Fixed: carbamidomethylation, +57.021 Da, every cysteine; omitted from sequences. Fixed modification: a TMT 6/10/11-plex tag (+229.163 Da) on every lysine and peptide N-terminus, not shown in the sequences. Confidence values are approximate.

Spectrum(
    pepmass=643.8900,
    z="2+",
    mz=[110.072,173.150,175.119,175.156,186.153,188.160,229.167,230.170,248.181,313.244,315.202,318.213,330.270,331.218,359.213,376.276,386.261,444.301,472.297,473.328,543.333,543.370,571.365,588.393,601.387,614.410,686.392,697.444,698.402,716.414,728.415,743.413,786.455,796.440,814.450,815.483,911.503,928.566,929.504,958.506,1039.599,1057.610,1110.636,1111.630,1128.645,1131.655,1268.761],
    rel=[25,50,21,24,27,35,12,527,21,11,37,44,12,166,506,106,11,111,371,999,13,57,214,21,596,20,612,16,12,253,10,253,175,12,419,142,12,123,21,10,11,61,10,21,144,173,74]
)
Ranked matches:
1. ELVDGAPK: 0.99
Mods: only the fixed ones
Theoretical neutral mass: 1285.7647 Da
Intensity explained: 86%
Bond coverage: 7 of 7
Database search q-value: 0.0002
Protein match: Large ribosomal subunit protein bL12 (rplL, P66061)
Species: Staphylococcus aureus
Observed mass: 1285.765 Da
Residues the ladder does not order: none
Ions assigned: 230.170 cleaved tag, 331.218 a_1, 359.213 b_1, 376.276 y_1, 444.301 a_2, 472.297 b_2, 473.328 y_2, 543.370 a_3, 571.365 b_3, 601.387 y_4, 686.392 b_4, 698.402 y_5-H2O, 716.414 y_5, 743.413 b_5, 786.455 a_6, 796.440 b_6-H2O, 814.450 b_6, 815.483 y_6, 911.503 b_7, 928.566 y_7

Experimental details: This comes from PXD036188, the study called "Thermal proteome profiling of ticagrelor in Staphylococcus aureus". Source species: Staphylococcus aureus. Sample conditions: tmt mix: ticagrelor doses and temperatures (2D thermal proteome profiling). Digestion: trypsin. Analysis was carried out on Q Exactive.